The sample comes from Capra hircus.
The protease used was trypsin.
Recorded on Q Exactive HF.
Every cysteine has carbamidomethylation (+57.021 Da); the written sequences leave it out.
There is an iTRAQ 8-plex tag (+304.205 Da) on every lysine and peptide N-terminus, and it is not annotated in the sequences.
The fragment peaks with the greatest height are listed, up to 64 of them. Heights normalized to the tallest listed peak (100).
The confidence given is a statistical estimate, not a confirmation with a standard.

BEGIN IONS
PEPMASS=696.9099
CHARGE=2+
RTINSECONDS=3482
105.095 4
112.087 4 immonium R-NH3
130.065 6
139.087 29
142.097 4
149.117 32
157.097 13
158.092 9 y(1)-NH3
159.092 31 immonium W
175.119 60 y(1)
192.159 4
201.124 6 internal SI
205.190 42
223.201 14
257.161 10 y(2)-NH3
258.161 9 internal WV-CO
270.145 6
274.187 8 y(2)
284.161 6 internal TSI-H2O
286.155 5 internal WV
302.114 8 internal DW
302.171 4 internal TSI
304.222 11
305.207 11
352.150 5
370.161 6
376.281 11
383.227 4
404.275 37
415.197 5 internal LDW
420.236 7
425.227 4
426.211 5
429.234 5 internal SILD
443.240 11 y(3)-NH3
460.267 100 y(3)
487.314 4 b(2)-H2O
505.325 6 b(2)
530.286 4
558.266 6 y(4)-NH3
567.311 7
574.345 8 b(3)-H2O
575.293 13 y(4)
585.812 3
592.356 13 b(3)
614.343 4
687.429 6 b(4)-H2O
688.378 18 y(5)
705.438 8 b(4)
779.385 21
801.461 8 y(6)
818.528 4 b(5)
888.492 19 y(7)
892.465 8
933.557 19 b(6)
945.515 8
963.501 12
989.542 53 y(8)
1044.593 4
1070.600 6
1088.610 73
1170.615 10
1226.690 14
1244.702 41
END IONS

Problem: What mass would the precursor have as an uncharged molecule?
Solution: (m/z − 1.00728) × 2 = 1391.805 Da.

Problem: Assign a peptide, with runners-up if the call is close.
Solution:
#1 VTSILDWVR [99%]